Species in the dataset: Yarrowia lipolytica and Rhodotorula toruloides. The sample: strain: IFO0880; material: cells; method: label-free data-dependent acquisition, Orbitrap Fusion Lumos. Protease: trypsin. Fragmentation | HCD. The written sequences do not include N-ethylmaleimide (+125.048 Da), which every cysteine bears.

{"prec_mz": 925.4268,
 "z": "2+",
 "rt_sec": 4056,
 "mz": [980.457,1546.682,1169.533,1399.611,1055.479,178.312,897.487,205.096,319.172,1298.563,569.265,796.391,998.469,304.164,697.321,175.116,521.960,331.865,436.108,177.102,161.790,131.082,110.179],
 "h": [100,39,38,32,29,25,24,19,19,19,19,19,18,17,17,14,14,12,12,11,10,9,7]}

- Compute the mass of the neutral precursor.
  It comes to 1848.839 Da, via (m/z − 1.00728) × 2.

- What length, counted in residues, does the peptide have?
  Residue count: 16.

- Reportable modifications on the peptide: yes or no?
  Yes, oxidation on W9.

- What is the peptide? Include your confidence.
  GFVFTENGW(ox)VQSYGSR
Posterior probability: 90%

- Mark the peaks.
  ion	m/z
y1	175.116
a2	177.102
b2	205.096
b3	304.164
y3	319.172
y5	569.265
y6	697.321
y7	796.391
y8-H2O	980.457
y8	998.469
y9	1055.479
y10	1169.533
y11	1298.563
y12	1399.611
y13	1546.682

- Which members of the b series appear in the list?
  b2 and b3.

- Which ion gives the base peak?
  m/z 980.457 is assigned as y8-H2O, that is, the last 8 residues (WVQSYGSR), charge 1+ after loss of water.

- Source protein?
  5-methyltetrahydropteroyltriglutamate--homocysteine S-methyltransferase (Rt10032_c10g4171, A0A511KL18, Rhodotorula toruloides), residues 511 to 526 (not unique: other genes encoding it, 3).